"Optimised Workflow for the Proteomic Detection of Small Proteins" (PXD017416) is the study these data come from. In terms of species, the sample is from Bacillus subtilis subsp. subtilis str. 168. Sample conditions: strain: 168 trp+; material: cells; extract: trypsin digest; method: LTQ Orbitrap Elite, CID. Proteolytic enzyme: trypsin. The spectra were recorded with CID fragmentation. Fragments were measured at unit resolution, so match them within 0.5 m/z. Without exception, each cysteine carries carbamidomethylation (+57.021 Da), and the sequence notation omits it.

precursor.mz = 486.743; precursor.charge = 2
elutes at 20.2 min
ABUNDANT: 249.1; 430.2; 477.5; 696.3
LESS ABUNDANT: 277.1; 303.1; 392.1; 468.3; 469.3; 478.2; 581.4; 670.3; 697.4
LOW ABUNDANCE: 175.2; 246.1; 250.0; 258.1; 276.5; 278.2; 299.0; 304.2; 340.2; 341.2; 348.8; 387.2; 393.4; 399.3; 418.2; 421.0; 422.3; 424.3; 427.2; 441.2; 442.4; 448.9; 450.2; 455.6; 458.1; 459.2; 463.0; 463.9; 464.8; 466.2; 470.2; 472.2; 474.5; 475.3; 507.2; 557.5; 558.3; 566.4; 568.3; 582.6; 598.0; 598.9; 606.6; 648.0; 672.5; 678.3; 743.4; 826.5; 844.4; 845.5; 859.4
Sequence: LYDYDRK
Chance of being right: 0.99
Matched intensity: 67%
Protein: Mannose-6-phosphate isomerase ManA (manA, O31646)
Location: 193-199
Species: Bacillus subtilis
Observed mass: 971.471 Da
Order taken from the database: none
Annotation: 249.1: a2; 277.1: b2; 303.1: y2; 348.8: y5++; 392.1: b3; 418.2: y3; 430.2: y6++; 477.5: precursor-H2O++; 581.4: y4; 670.3: b5; 678.3: y5-H2O; 696.3: y5; 697.4: y5 iso1; 826.5: b6; 859.4: y6